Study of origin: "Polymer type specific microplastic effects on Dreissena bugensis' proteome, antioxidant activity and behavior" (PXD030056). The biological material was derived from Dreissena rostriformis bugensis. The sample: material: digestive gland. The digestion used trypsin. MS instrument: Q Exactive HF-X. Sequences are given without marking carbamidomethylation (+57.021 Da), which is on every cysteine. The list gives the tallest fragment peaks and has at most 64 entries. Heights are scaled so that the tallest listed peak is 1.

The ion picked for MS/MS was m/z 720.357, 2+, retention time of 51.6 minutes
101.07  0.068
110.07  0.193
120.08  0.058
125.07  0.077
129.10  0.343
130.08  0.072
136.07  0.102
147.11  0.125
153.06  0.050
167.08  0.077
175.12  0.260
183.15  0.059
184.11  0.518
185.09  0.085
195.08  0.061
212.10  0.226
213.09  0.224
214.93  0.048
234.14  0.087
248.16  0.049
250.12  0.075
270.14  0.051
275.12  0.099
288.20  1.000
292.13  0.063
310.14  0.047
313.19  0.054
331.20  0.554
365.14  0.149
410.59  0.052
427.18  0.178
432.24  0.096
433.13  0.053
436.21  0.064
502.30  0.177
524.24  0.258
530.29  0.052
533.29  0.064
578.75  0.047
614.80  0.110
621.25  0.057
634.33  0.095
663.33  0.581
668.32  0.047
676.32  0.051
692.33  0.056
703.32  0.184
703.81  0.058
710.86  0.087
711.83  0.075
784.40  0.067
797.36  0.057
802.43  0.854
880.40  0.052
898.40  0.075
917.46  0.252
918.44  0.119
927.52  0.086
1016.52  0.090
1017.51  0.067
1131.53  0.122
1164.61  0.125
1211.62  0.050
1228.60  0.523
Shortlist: {"NPPDVDPATTTPSK": "confident, 99%"}
Modified residues: none
Chemical formula: C61H98N16O24
Calculated mass: 1438.6940 Da
Intensity explained: 60%
Backbone bonds with an ion: 12 of 13
Precursor neutral mass: 1438.699 Da
Residues the ladder does not order: P7-A8
Ions assigned: 129.10 y1-H2O, 130.08 y1-NH3, 147.11 y1, 167.08 PS-H2O internal, 184.11 a2, 185.09 PS internal, 195.08 b2-NH3, 212.10 b2, 213.09 PD internal, 234.14 y2, 270.14 PAT internal, 292.13 b3-NH3, 310.14 PPD internal, 313.19 y3-H2O, 331.20 y3, 427.18 PDVD internal, 432.24 y4, 524.24 PPDVD internal, 533.29 y5, 614.80 y12++, 621.25 b6-NH3, 634.33 y6, 663.33 y13++, 711.83 precursor-NH3++, 802.43 y8, 917.46 y9, 1016.52 y10, 1131.53 y11, 1228.60 y12